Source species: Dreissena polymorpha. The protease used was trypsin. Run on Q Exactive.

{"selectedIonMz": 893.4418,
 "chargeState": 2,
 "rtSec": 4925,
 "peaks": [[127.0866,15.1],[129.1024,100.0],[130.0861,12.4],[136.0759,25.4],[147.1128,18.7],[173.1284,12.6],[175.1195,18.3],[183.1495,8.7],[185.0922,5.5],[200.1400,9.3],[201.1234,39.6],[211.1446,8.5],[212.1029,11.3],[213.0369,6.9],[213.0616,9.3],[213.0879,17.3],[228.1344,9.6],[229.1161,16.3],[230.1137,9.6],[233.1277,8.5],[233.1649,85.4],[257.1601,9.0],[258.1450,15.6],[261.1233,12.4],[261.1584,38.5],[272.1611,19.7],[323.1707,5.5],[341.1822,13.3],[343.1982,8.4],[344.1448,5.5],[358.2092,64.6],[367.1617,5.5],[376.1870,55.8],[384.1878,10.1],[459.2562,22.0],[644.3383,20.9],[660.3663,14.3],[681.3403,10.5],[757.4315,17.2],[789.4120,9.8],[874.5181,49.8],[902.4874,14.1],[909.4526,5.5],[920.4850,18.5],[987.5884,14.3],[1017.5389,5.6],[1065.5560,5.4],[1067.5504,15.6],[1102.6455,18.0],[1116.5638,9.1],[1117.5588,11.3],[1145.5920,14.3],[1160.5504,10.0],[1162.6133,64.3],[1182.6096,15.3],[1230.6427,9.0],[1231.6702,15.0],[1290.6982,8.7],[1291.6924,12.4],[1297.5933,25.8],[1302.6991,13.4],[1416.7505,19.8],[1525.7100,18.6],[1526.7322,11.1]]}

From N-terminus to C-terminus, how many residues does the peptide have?
Number of residues: 15.

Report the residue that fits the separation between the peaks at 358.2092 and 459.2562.
Taking the difference yields 101.0470, in agreement with threonine (T), residue mass 101.0477.

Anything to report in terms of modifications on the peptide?
No, none to report.

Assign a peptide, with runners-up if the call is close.
FLDLDDFYLNATPNK 99%

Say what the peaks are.
y1-H2O 129.1024, y1-NH3 130.0861, imm(Y) 136.0759, y1 147.1128, a2 233.1649, b2 261.1584, y3-NH3 341.1822, DLD internal 344.1448, y3 358.2092, b3 376.1870, NATP internal 384.1878, y4 459.2562, y6 644.3383, y8 920.4850, y9 1067.5504, y11 1297.5933, b13 1525.7100

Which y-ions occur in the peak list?
y1, y3, y4, y6, y8, y9 and y11.